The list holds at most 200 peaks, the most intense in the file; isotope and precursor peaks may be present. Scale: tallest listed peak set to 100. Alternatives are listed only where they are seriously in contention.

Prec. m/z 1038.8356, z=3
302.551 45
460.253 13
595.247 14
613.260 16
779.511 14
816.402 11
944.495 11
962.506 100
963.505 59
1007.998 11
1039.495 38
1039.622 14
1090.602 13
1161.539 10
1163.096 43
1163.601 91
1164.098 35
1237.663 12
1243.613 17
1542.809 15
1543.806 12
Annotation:
962.51  y8
1163.60  y21^2 M+1
963.51  y8 M+1
1163.10  y21^2
1164.10  y21^2 M+2
613.26  b7-17
1542.81  y13
460.25  y4
1090.60  y9
1543.81  y13 M+1
1237.66  y10
Candidates: {"GTGTANQC[+57.0215]PTIEGGVESFAFKPGK[+57.0215]YNAQK": "very weak, 35%"}

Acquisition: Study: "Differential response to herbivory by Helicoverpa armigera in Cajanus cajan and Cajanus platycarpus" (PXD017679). Organism: Cajanus cajan. Leaf proteomes of pod borer susceptible Cajanus cajan and resistant wild relative Cajanus platycarpus are compared after Helicoverpa armigera herbivory. The design likely includes control and herbivore-fed leaves at time points such as 96 h. The sample: material: leaf. The enzyme used for digestion was trypsin. Tandem mass spectra were obtained on Q Exactive HF.